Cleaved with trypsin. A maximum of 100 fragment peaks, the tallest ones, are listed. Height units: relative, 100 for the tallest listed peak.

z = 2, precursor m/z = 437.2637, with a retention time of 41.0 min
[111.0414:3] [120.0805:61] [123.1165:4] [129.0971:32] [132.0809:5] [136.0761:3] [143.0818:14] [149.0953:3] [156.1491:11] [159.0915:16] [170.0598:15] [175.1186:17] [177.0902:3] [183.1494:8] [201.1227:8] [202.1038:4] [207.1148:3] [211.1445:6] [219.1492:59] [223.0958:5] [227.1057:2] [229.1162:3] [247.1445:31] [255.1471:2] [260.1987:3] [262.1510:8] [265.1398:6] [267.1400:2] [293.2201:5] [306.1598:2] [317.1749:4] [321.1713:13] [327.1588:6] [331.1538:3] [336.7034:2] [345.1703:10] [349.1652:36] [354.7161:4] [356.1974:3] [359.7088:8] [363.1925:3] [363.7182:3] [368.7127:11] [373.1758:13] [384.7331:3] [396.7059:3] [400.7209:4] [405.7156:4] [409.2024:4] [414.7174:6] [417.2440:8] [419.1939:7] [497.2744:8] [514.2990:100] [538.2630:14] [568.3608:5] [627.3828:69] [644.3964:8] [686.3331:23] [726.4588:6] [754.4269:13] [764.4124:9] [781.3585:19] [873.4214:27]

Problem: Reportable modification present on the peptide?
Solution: No, there is none to report.

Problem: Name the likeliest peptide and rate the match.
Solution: FVLPIER (confident)

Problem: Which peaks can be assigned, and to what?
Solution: 514.2990 is y4, 627.3828 is y5, 120.0805 is immonium F, 219.1492 is a2, 247.1445 is b2, 175.1186 is y1, 417.2440 is y3, 497.2744 is y4-NH3, 183.1494 is LP-CO internal, 211.1445 is LP internal, 726.4588 is y6